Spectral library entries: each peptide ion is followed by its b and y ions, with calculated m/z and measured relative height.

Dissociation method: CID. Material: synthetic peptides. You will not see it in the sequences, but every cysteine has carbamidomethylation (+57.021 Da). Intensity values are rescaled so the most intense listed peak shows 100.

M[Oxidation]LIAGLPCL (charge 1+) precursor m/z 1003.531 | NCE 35
-----
	mz 615.353 | ab 100.00 | ann b6
	mz 389.185 | ab 45.24 | ann y3
	mz 502.269 | ab 29.44 | ann y4
	mz 872.437 | ab 25.34 | ann b8
	mz 630.328 | ab 14.38 | ann y6
	mz 743.412 | ab 8.27 | ann y7
	mz 559.291 | ab 6.76 | ann y5
	mz 374.211 | ab 2.99 | ann b3
	mz 445.248 | ab 2.09 | ann b4
	mz 712.406 | ab 1.92 | ann b7
	mz 856.496 | ab 1.10 | ann y8
	mz 292.133 | ab 0.48 | ann y2
-----

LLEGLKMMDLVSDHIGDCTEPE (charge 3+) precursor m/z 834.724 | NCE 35
-----
	mz 245.113 | ab 100.00 | ann y2
	mz 1065.007 | ab 68.07 | ann b19(2+)
	mz 1014.484 | ab 27.34 | ann b18(2+)
	mz 934.468 | ab 22.84 | ann b17(2+)
	mz 1144.610 | ab 15.22 | ann b10
	mz 876.955 | ab 13.82 | ann b16(2+)
	mz 791.902 | ab 9.44 | ann b14(2+)
	mz 1057.426 | ab 6.65 | ann y9
	mz 848.444 | ab 6.46 | ann b15(2+)
	mz 1138.498 | ab 5.55 | ann y20(2+)
	mz 374.156 | ab 5.39 | ann y3
	mz 356.218 | ab 5.18 | ann b3
	mz 635.234 | ab 5.03 | ann y5
	mz 630.246 | ab 4.78 | ann y11(2+)
	mz 1259.484 | ab 4.73 | ann y11
	mz 665.859 | ab 4.62 | ann b12(2+)
	mz 1031.526 | ab 4.53 | ann b9
	mz 622.343 | ab 4.51 | ann b11(2+)
	mz 750.261 | ab 4.51 | ann y6
	mz 1243.679 | ab 4.27 | ann b11
	mz 679.780 | ab 4.09 | ann y12(2+)
	mz 1045.466 | ab 4.03 | ann y18(2+)
	mz 572.809 | ab 3.85 | ann b10(2+)
	mz 475.203 | ab 3.42 | ann y4
	mz 526.324 | ab 3.41 | ann b5
	mz 916.499 | ab 3.12 | ann b8
	mz 736.322 | ab 3.08 | ann y13(2+)
	mz 654.419 | ab 2.62 | ann b6
	mz 1172.452 | ab 2.03 | ann y10
	mz 793.836 | ab 1.85 | ann y14(2+)
	mz 723.373 | ab 1.25 | ann b13(2+)
	mz 529.216 | ab 1.05 | ann y9(2+)
	mz 1195.040 | ab 1.02 | ann y21(2+)
	mz 1445.738 | ab 0.88 | ann b13
	mz 988.924 | ab 0.85 | ann y17(2+)
	mz 413.239 | ab 0.80 | ann b4
	mz 516.267 | ab 0.39 | ann b9(2+)
	mz 458.753 | ab 0.26 | ann b8(2+)
	mz 1867.929 | ab 0.22 | ann b17
-----

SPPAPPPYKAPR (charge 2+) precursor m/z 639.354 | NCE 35
-----
	mz 925.525 | ab 100.00 | ann y8
	mz 463.266 | ab 54.25 | ann y8(2+)
	mz 547.287 | ab 39.77 | ann b6
	mz 547.311 | ab 39.77 | ann y10(2+)
	mz 1093.615 | ab 37.08 | ann y10
	mz 353.182 | ab 35.47 | ann b4
	mz 595.838 | ab 19.32 | ann y11(2+)
	mz 996.562 | ab 12.55 | ann y9
	mz 828.473 | ab 11.31 | ann y7
	mz 282.145 | ab 9.56 | ann b3
	mz 414.740 | ab 5.04 | ann y7(2+)
	mz 731.420 | ab 3.76 | ann y6
	mz 450.235 | ab 3.17 | ann b5
	mz 343.209 | ab 2.29 | ann y3
	mz 471.304 | ab 1.97 | ann y4
	mz 935.499 | ab 1.64 | ann b9
	mz 185.092 | ab 1.61 | ann b2
	mz 272.172 | ab 1.43 | ann y2
	mz 366.214 | ab 1.38 | ann y6(2+)
	mz 498.785 | ab 1.30 | ann y9(2+)
	mz 1006.536 | ab 1.25 | ann b10
	mz 1103.588 | ab 1.11 | ann b11
	mz 807.404 | ab 0.67 | ann b8
	mz 468.253 | ab 0.53 | ann b9(2+)
	mz 634.367 | ab 0.29 | ann y5
-----

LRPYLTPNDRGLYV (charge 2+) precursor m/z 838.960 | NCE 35
-----
	mz 1407.727 | ab 100.00 | ann y12
	mz 1070.563 | ab 93.65 | ann b9
	mz 607.356 | ab 90.28 | ann y5
	mz 780.420 | ab 52.88 | ann b13(2+)
	mz 933.479 | ab 37.16 | ann y8
	mz 722.383 | ab 36.94 | ann y6
	mz 1034.526 | ab 24.16 | ann y9
	mz 704.367 | ab 23.33 | ann y12(2+)
	mz 613.836 | ab 19.78 | ann b10(2+)
	mz 744.440 | ab 19.07 | ann b6
	mz 270.192 | ab 15.56 | ann b2
	mz 1147.611 | ab 14.20 | ann y10
	mz 698.888 | ab 10.88 | ann b12(2+)
	mz 782.418 | ab 9.41 | ann y13(2+)
	mz 643.393 | ab 9.07 | ann b5
	mz 955.536 | ab 4.35 | ann b8
	mz 467.243 | ab 4.18 | ann y8(2+)
	mz 367.245 | ab 4.14 | ann b3
	mz 281.150 | ab 3.58 | ann y2
	mz 642.346 | ab 3.33 | ann b11(2+)
	mz 1310.674 | ab 2.80 | ann y11
	mz 530.309 | ab 2.66 | ann b4
	mz 574.309 | ab 2.58 | ann y10(2+)
	mz 421.250 | ab 1.28 | ann b7(2+)
	mz 451.255 | ab 0.92 | ann y4
	mz 517.767 | ab 0.78 | ann y9(2+)
	mz 478.272 | ab 0.36 | ann b8(2+)
	mz 1283.686 | ab 0.18 | ann b11
	mz 394.234 | ab 0.16 | ann y3
	mz 1226.664 | ab 0.15 | ann b10
-----

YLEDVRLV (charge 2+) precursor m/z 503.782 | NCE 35
-----
	mz 730.409 | ab 100.00 | ann y6
	mz 277.155 | ab 34.03 | ann b2
	mz 601.367 | ab 21.31 | ann y5
	mz 486.340 | ab 13.87 | ann y4
	mz 387.271 | ab 10.88 | ann y3
	mz 406.197 | ab 10.35 | ann b3
	mz 445.243 | ab 10.05 | ann b7(2+)
	mz 776.394 | ab 5.43 | ann b6
	mz 521.224 | ab 4.64 | ann b4
	mz 620.293 | ab 4.28 | ann b5
	mz 889.478 | ab 3.84 | ann b7
	mz 843.493 | ab 3.70 | ann y7
	mz 388.701 | ab 3.46 | ann b6(2+)
	mz 422.250 | ab 2.53 | ann y7(2+)
	mz 231.170 | ab 2.47 | ann y2
	mz 365.708 | ab 0.65 | ann y6(2+)
	mz 243.674 | ab 0.21 | ann y4(2+)
-----

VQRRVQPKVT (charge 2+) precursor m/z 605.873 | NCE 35
-----
	mz 496.809 | ab 100.00 | ann b8(2+)
	mz 546.343 | ab 86.52 | ann b9(2+)
	mz 384.235 | ab 36.72 | ann b3
	mz 444.282 | ab 31.45 | ann y4
	mz 556.338 | ab 30.37 | ann y9(2+)
	mz 767.464 | ab 18.23 | ann b6
	mz 827.510 | ab 10.63 | ann y7
	mz 540.336 | ab 8.11 | ann b4
	mz 492.309 | ab 7.29 | ann y8(2+)
	mz 639.405 | ab 6.39 | ann b5
	mz 228.134 | ab 4.83 | ann b2
	mz 347.229 | ab 4.32 | ann y3
	mz 864.516 | ab 3.75 | ann b7
	mz 671.409 | ab 2.87 | ann y6
	mz 219.134 | ab 2.02 | ann y2
	mz 983.611 | ab 1.97 | ann y8
	mz 572.340 | ab 1.89 | ann y5
	mz 336.208 | ab 1.41 | ann y6(2+)
	mz 432.762 | ab 1.27 | ann b7(2+)
	mz 992.611 | ab 0.98 | ann b8
	mz 1091.680 | ab 0.42 | ann b9
-----

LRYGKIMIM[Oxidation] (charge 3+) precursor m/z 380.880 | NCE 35
-----
	mz 488.294 | ab 100.00 | ann b8(2+)
	mz 166.053 | ab 19.07 | ann y1
	mz 431.752 | ab 7.15 | ann b7(2+)
	mz 279.137 | ab 4.32 | ann y2
	mz 366.232 | ab 2.96 | ann b6(2+)
	mz 490.277 | ab 2.12 | ann b4
	mz 270.192 | ab 1.66 | ann b2
	mz 217.132 | ab 0.96 | ann b3(2+)
	mz 731.456 | ab 0.88 | ann b6
	mz 326.182 | ab 0.74 | ann y5(2+)
	mz 514.275 | ab 0.59 | ann y8(2+)
	mz 410.178 | ab 0.57 | ann y3
	mz 433.256 | ab 0.51 | ann b3
	mz 618.372 | ab 0.44 | ann b5
	mz 436.224 | ab 0.39 | ann y7(2+)
	mz 523.262 | ab 0.26 | ann y4
	mz 862.497 | ab 0.17 | ann b7
	mz 708.378 | ab 0.11 | ann y6
	mz 871.442 | ab 0.03 | ann y7
	mz 651.357 | ab 0.03 | ann y5
-----

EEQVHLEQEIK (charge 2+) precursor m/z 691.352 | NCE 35
-----
	mz 896.484 | ab 100.00 | ann y7
	mz 759.425 | ab 45.51 | ann y6
	mz 1122.506 | ab 38.77 | ann b9
	mz 646.341 | ab 33.69 | ann y5
	mz 995.552 | ab 27.03 | ann y8
	mz 1235.590 | ab 22.05 | ann b10
	mz 562.309 | ab 18.10 | ann y9(2+)
	mz 736.362 | ab 17.58 | ann b6
	mz 260.197 | ab 17.41 | ann y2
	mz 626.830 | ab 15.60 | ann y10(2+)
	mz 623.278 | ab 15.05 | ann b5
	mz 865.405 | ab 14.81 | ann b7
	mz 517.298 | ab 14.17 | ann y4
	mz 1123.611 | ab 13.68 | ann y9
	mz 387.151 | ab 12.95 | ann b3
	mz 448.745 | ab 7.73 | ann y7(2+)
	mz 993.464 | ab 6.49 | ann b8
	mz 486.219 | ab 5.68 | ann b4
	mz 618.299 | ab 5.22 | ann b10(2+)
	mz 498.280 | ab 4.11 | ann y8(2+)
	mz 380.216 | ab 2.57 | ann y6(2+)
	mz 389.239 | ab 2.47 | ann y3
	mz 259.092 | ab 1.44 | ann b2
	mz 497.235 | ab 1.18 | ann b8(2+)
	mz 1252.653 | ab 0.21 | ann y10
-----

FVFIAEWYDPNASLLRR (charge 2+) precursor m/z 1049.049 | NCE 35
-----
	mz 926.553 | ab 100.00 | ann y8
	mz 1171.546 | ab 11.59 | ann b9
	mz 893.456 | ab 9.46 | ann b7
	mz 695.865 | ab 6.56 | ann y11(2+)
	mz 707.376 | ab 6.46 | ann b6
	mz 463.780 | ab 5.55 | ann y8(2+)
	mz 1056.519 | ab 4.21 | ann b8
	mz 578.334 | ab 2.61 | ann b5
	mz 1922.980 | ab 2.58 | ann b16
	mz 394.213 | ab 2.48 | ann b3
	mz 507.297 | ab 1.74 | ann b4
	mz 975.515 | ab 1.71 | ann y16(2+)
	mz 1204.643 | ab 1.11 | ann y10
	mz 715.457 | ab 1.10 | ann y6
	mz 795.905 | ab 1.05 | ann y13(2+)
	mz 1390.723 | ab 1.04 | ann y11
	mz 644.420 | ab 1.02 | ann y5
	mz 852.447 | ab 0.71 | ann y14(2+)
	mz 557.388 | ab 0.60 | ann y4
	mz 760.386 | ab 0.50 | ann y12(2+)
	mz 829.500 | ab 0.41 | ann y7
	mz 1653.795 | ab 0.38 | ann b14
	mz 1041.580 | ab 0.32 | ann y9
	mz 1519.765 | ab 0.25 | ann y12
	mz 1590.802 | ab 0.22 | ann y13
	mz 331.220 | ab 0.19 | ann y2
	mz 1540.711 | ab 0.18 | ann b13
	mz 1382.642 | ab 0.18 | ann b11
	mz 444.304 | ab 0.18 | ann y3
	mz 1453.679 | ab 0.13 | ann b12
	mz 521.294 | ab 0.10 | ann y9(2+)
	mz 1950.023 | ab 0.10 | ann y16
	mz 1703.886 | ab 0.04 | ann y14
	mz 1268.599 | ab 0.02 | ann b10
-----

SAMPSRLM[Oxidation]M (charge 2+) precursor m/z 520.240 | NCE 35
-----
	mz 750.364 | ab 100.00 | ann y6
	mz 441.206 | ab 77.44 | ann y7(2+)
	mz 375.685 | ab 70.65 | ann y6(2+)
	mz 290.117 | ab 11.88 | ann b3
	mz 743.387 | ab 7.70 | ann b7
	mz 297.094 | ab 5.05 | ann y2
	mz 881.404 | ab 4.77 | ann y7
	mz 327.159 | ab 3.05 | ann y5(2+)
	mz 445.715 | ab 3.03 | ann b8(2+)
	mz 630.303 | ab 2.78 | ann b6
	mz 890.422 | ab 2.49 | ann b8
	mz 159.076 | ab 2.35 | ann b2
	mz 410.178 | ab 2.35 | ann y3
	mz 653.311 | ab 2.33 | ann y5
	mz 474.202 | ab 1.94 | ann b5
	mz 476.724 | ab 1.62 | ann y8(2+)
	mz 387.170 | ab 1.40 | ann b4
	mz 566.279 | ab 0.99 | ann y4
	mz 150.058 | ab 0.53 | ann y1
	mz 372.197 | ab 0.46 | ann b7(2+)
	mz 952.441 | ab 0.06 | ann y8
-----

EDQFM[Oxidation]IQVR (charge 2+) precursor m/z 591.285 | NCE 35
-----
	mz 402.246 | ab 100.00 | ann y3
	mz 515.330 | ab 75.29 | ann y4
	mz 662.365 | ab 44.60 | ann y5
	mz 809.434 | ab 38.53 | ann y6
	mz 274.187 | ab 35.45 | ann y2
	mz 469.250 | ab 21.40 | ann y7(2+)
	mz 937.492 | ab 16.97 | ann y7
	mz 175.119 | ab 12.37 | ann y1
	mz 780.323 | ab 11.51 | ann b6
	mz 1007.450 | ab 9.98 | ann b8
	mz 667.239 | ab 9.58 | ann b5
	mz 373.135 | ab 6.55 | ann b3
	mz 908.382 | ab 6.16 | ann b7
	mz 520.204 | ab 5.42 | ann b4
	mz 405.221 | ab 4.81 | ann y6(2+)
	mz 526.763 | ab 2.94 | ann y8(2+)
	mz 245.077 | ab 0.62 | ann b2
	mz 258.169 | ab 0.39 | ann y4(2+)
-----

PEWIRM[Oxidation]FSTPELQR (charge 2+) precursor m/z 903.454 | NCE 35
-----
	mz 790.406 | ab 100.00 | ann y12(2+)
	mz 416.262 | ab 37.11 | ann y3
	mz 642.357 | ab 34.38 | ann y5
	mz 1390.646 | ab 24.17 | ann b11
	mz 1164.551 | ab 19.63 | ann b9
	mz 830.437 | ab 18.92 | ann y7
	mz 682.367 | ab 17.47 | ann b5
	mz 829.403 | ab 16.10 | ann b6
	mz 977.505 | ab 14.67 | ann y8
	mz 1631.789 | ab 13.22 | ann b13
	mz 743.405 | ab 13.15 | ann y6
	mz 1124.541 | ab 12.30 | ann y9
	mz 640.824 | ab 6.77 | ann y10(2+)
	mz 816.398 | ab 6.59 | ann b13(2+)
	mz 1063.503 | ab 6.23 | ann b8
	mz 413.182 | ab 5.95 | ann b3
	mz 526.266 | ab 5.83 | ann b4
	mz 752.369 | ab 5.62 | ann b12(2+)
	mz 976.471 | ab 5.51 | ann b7
	mz 1503.730 | ab 4.20 | ann b12
	mz 697.366 | ab 3.75 | ann y11(2+)
	mz 695.827 | ab 2.40 | ann b11(2+)
	mz 532.255 | ab 2.19 | ann b8(2+)
	mz 545.304 | ab 2.16 | ann y4
	mz 1280.642 | ab 1.23 | ann y10
	mz 488.739 | ab 1.22 | ann b7(2+)
	mz 303.178 | ab 1.15 | ann y2
	mz 631.305 | ab 1.14 | ann b10(2+)
	mz 489.256 | ab 0.86 | ann y8(2+)
	mz 1393.726 | ab 0.68 | ann y11
	mz 1261.603 | ab 0.45 | ann b10
	mz 1579.805 | ab 0.27 | ann y12
-----